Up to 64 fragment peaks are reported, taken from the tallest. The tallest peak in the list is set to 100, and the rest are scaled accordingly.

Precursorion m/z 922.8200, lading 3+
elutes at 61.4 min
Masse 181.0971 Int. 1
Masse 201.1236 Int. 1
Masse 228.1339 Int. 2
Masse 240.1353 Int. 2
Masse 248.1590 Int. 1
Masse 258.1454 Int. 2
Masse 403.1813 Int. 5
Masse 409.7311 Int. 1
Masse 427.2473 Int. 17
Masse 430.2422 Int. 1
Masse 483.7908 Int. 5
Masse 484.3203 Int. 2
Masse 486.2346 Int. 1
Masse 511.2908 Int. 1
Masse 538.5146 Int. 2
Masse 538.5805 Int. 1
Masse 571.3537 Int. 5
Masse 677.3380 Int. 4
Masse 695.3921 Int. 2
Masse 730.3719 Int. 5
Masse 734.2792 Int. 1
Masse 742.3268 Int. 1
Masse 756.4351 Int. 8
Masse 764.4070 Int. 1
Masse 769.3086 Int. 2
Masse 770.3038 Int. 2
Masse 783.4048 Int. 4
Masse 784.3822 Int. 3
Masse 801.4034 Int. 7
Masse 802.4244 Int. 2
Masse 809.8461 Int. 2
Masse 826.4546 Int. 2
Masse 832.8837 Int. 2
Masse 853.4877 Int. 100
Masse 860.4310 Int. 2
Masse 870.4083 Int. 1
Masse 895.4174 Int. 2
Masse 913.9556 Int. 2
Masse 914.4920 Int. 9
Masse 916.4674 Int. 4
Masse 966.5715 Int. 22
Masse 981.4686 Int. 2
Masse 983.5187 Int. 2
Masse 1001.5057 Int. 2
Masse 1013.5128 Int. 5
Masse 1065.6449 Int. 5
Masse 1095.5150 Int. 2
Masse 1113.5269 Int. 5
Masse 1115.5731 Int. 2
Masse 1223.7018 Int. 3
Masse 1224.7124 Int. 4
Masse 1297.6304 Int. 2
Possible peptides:
1) SAVQSGSLALSGGPSNEGTVLPGQSPVLR picked at isotope +1 (prob. 75%)
2) SAVQSGSLALSGGPSN[Deamidated]EGTVLPGQSPVLR (prob. 15%)
A deamidated peptide is hard to tell from a heavier isotope of the unmodified one.
Protein: Polypyrimidine tract-binding protein 3 (PTBP3, O95758) | Residues: 155-183
Assignments, assuming the first:
Masse 181.0971 Int. 1 = unknown
Masse 201.1236 Int. 1 = int(SL)
Masse 228.1339 Int. 2 = int(VQ)
Masse 240.1353 Int. 2 = b3-H2O
Masse 248.1590 Int. 1 = unknown
Masse 258.1454 Int. 2 = b3
Masse 403.1813 Int. 5 = unknown
Masse 409.7311 Int. 1 = unknown
Masse 427.2473 Int. 17 = y8^2+
Masse 430.2422 Int. 1 = unknown
Masse 483.7908 Int. 5 = y9^2+
Masse 484.3203 Int. 2 = y4
Masse 486.2346 Int. 1 = unknown
Masse 511.2908 Int. 1 = unknown
Masse 538.5146 Int. 2 = unknown
Masse 538.5805 Int. 1 = unknown
Masse 571.3537 Int. 5 = y5
Masse 677.3380 Int. 4 = unknown
Masse 695.3921 Int. 2 = unknown
Masse 730.3719 Int. 5 = b8
Masse 734.2792 Int. 1 = unknown
Masse 742.3268 Int. 1 = unknown
Masse 756.4351 Int. 8 = y7
Masse 764.4070 Int. 1 = unknown
Masse 769.3086 Int. 2 = unknown
Masse 770.3038 Int. 2 = unknown
Masse 783.4048 Int. 4 = b9-H2O
Masse 784.3822 Int. 3 = b9-NH3
Masse 801.4034 Int. 7 = b9
Masse 802.4244 Int. 2 = unknown
Masse 809.8461 Int. 2 = unknown
Masse 826.4546 Int. 2 = unknown
Masse 832.8837 Int. 2 = unknown
Masse 853.4877 Int. 100 = y8
Masse 860.4310 Int. 2 = unknown
Masse 870.4083 Int. 1 = unknown
Masse 895.4174 Int. 2 = unknown
Masse 913.9556 Int. 2 = unknown
Masse 914.4920 Int. 9 = b10
Masse 916.4674 Int. 4 = precursor-H2O^3+
Masse 966.5715 Int. 22 = y9
Masse 981.4686 Int. 2 = unknown
Masse 983.5187 Int. 2 = b11-H2O
Masse 1001.5057 Int. 2 = unknown
Masse 1013.5128 Int. 5 = unknown
Masse 1065.6449 Int. 5 = y10
Masse 1095.5150 Int. 2 = unknown
Masse 1113.5269 Int. 5 = unknown
Masse 1115.5731 Int. 2 = b13
Masse 1223.7018 Int. 3 = y12
Masse 1224.7124 Int. 4 = y12 isotope
Masse 1297.6304 Int. 2 = unknown

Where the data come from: The sample was taken from Homo sapiens. Experimental condition: material: exosomes (extracellular vesicles) from AML blasts; clinical group: acute myeloid leukemia; method: LC-MS/MS, Q Exactive. Fragmentation used: HCD.